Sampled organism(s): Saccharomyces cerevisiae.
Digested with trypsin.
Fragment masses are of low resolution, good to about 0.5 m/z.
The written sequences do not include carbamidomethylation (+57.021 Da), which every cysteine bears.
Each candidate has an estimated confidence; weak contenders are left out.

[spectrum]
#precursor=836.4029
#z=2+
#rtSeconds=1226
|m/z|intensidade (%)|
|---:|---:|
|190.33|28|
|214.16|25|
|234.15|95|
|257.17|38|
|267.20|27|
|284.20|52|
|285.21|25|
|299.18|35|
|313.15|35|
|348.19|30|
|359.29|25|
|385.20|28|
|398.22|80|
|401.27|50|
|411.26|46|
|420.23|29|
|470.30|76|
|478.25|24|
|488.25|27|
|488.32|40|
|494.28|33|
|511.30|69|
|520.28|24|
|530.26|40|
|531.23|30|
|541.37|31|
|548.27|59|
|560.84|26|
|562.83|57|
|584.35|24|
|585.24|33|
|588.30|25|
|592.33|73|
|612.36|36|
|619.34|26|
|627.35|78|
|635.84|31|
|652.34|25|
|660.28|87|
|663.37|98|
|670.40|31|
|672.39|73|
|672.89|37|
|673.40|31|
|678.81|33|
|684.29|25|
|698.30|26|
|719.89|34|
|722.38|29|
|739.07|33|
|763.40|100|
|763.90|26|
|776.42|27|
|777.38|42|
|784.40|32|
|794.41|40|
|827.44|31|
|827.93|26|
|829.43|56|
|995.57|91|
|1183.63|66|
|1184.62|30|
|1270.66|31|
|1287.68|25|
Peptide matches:
1. NPWLTGNLVEEANSQ (prob. 99%)
Elemental formula: C72H110N20O26 | Specificity: one end was not made by the enzyme | Order not shown by the fragments: N1-W3, G6-L8, E11-A12, S14-Q15
Assignments:
- 234.15: y2
- 348.19: y3
- 548.27: y5
- 776.42: y7
- 398.22: b3
- 511.30: b4
- 612.36: b5
- 995.57: b9
- 494.28: b4-NH3
- 652.34: b6-NH3
- 584.35: a5
- 827.44: parent-H2O^2